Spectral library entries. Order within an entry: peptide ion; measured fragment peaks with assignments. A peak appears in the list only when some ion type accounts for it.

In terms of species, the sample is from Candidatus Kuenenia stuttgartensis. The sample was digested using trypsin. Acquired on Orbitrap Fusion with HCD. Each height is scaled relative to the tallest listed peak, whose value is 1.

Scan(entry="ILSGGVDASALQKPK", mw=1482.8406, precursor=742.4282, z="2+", mz=[129.103,147.114,199.182,201.125,202.083,226.156,227.177,242.151,244.167,257.162,301.152,314.209,315.168,372.262,386.242,428.252,500.321,557.317,585.831,586.332,613.407,620.341,620.842,629.347,629.848,684.443,685.889,686.391,733.427,771.476,842.514,957.541,1056.610,1113.632,1170.654,1257.686], ab=[0.10,0.06,1.00,0.06,0.09,0.08,0.54,0.06,0.42,0.06,0.13,0.12,0.11,0.23,0.05,0.05,0.12,0.08,0.17,0.17,0.13,0.06,0.07,0.63,0.69,0.14,0.21,0.28,0.07,0.31,0.33,0.73,0.13,0.16,0.24,1.00], annotation=["y1-18","y1","a2","LS internal","SGG internal","y2-18","b2","LQ internal","y2","QK internal","SGGV internal","b3","LSGG internal","y3","y7^2","b5","y4","y11^2","y12^2","y12^2 M+1","y5","y13-18^2","y13-18^2 M+1","y13^2","y13^2 M+1","y6","y14^2","y14^2 M+1","precursor-18^2","y7","y8","y9","y10","y11","y12","y13"])
How sure: 99%

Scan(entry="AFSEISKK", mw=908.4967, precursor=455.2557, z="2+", mz=[120.082,129.103,130.087,147.114,189.088,191.119,198.125,207.114,216.135,217.083,219.114,235.109,257.199,275.209,288.136,306.146,329.220,330.168,337.199,346.204,362.242,364.152,410.734,417.179,417.200,419.739,475.326,586.359,604.370,673.392,691.402,838.471], ab=[0.80,0.25,0.04,0.08,0.04,1.00,0.02,0.03,0.30,0.13,0.21,0.03,0.03,0.09,0.03,0.04,0.04,0.06,0.02,0.05,0.21,0.02,0.04,0.02,0.06,0.10,0.19,0.04,0.13,0.06,0.98,0.10], annotation=["imm F","y1-18","y1-17","y1","SE-28 internal","a2","SK-18 internal","FS-28 internal","SK internal","SE internal","b2","FS internal","y2-18","y2","b3-18","b3","ISK internal","SEI internal","y6-18^2","y6^2","y3","FSE internal","y7-18^2","b4-18","SEIS internal","y7^2","y4","y5-18","y5","y6-18","y6","y7"])
How sure: 99%

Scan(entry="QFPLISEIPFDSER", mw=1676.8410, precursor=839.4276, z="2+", mz=[175.120,183.150,211.145,248.141,258.125,276.136,324.230,356.162,373.189,391.195,468.263,469.247,540.305,582.331,653.390,701.868,733.318,750.345,830.426,863.429,992.473,1079.505,1192.590,1305.675,1402.727], ab=[0.06,0.21,0.28,0.32,0.17,0.11,0.11,0.21,0.06,0.19,0.06,0.13,0.11,0.05,0.06,0.11,0.06,0.76,0.14,0.24,0.17,1.00,0.44,0.12,0.74], annotation=["y1","PL-28 internal","PL internal","a2","b2-18","b2","PLI internal","b3-17","b3","y3","b4-18","b4-17","PLISE internal","b5-17","PLISEI internal","y12^2","y6-17","y6","precursor-18^2","y7","y8","y9","y10","y11","y12"])
How sure: 99%